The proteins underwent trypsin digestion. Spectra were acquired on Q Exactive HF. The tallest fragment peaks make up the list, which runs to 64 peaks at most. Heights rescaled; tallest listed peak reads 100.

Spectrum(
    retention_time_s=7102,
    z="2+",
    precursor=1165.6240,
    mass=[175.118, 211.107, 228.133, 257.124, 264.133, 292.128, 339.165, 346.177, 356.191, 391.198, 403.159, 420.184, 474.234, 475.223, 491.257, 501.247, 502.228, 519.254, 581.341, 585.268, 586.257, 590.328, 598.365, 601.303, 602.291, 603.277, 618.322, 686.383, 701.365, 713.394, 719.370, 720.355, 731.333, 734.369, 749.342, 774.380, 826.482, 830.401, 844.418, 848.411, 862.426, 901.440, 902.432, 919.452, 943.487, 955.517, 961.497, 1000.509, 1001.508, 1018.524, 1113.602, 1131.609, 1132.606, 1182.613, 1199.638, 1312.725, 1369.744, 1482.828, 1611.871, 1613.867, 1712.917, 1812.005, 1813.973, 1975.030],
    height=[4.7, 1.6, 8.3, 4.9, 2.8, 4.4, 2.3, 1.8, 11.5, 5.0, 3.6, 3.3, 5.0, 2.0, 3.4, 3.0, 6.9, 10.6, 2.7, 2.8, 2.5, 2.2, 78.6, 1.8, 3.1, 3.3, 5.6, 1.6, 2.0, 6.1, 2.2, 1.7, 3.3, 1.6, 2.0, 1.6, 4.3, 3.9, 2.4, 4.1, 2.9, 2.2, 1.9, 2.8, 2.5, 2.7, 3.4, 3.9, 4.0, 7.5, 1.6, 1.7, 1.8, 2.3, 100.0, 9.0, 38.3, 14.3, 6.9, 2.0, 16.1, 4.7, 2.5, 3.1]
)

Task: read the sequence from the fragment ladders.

The precursor's neutral mass is 2329.233 Da, given m/z 1165.6240 and charge 2+.

y ions: C-terminus first, starting mass water plus a proton (19.018):
y1 175.118: +156.100 = R
y? 598.365: +423.247 = residues not identified by this step
y? 713.394: +115.029 = D
y? 826.482: +113.088 = L/I
y? 955.517: +129.035 = E
y? 1199.638: +244.121 = perhaps F + P, or L/I + M (order unknown)
y? 1312.725: +113.087 = L/I
y? 1369.744: +57.019 = G
y? 1482.828: +113.084 = L/I
y? 1611.871: +129.043 = E
y? 1712.917: +101.046 = T
Last y ion to whole peptide (MH+): 617.32 = residues not identified by this step

b series, N-terminal end first, starting from the mass of a proton (1.007):
b2 228.133: +227.126 = perhaps A + R, or L/I + N, or Q + V (order unknown)
b3 356.191: +128.058 = Q
b4 519.254: +163.063 = Y
b5 618.322: +99.068 = V
b6 719.370: +101.048 = T
b7 848.411: +129.041 = E
b8 961.497: +113.086 = L/I
b9 1018.524: +57.027 = G
b10 1131.609: +113.085 = L/I

Combined: [gap 227.126]QYVTELGL[gap 244.121]ELD[gap 423.247]R. These steps give only the mass of each gap. L stands for leucine or isoleucine, which have the same mass.

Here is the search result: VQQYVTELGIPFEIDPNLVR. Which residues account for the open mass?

VQ accounts for the 227.126 gap (calc. 227.127).
PF accounts for the 244.121 gap (calc. 244.121).
PNLV accounts for the 423.247 gap (calc. 423.248).
Whole peptide: calculated 2329.232 Da, measured 2329.233.

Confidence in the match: very strong, 99%
Peak annotations:
mz,ion
1199.64,y10
598.37,y5
1369.74,y12
1712.92,y15
1482.83,y13
356.19,b3
519.25,b4
1312.73,y11
228.13,b2
1018.52,b9
502.23,b4-NH3
1611.87,y14
713.39,y6
618.32,b5
391.20,int. QYV
257.12,int. QQ
175.12,y1
292.13,int. QY
826.48,y7
848.41,b7
1001.51,b9-H2O isotope
830.40,b7-H2O
1000.51,b9-H2O
961.50,b8
491.26,a4
420.18,int. QQY
501.25,b4-H2O
264.13,int. QY-CO
955.52,y8
581.34,y5-NH3
943.49,b8-H2O
339.17,b3-NH3
1182.61,y10-NH3
719.37,b6
590.33,a5
701.37,b6-H2O
1132.61,b10 isotope
1131.61,b10
211.11,b2-NH3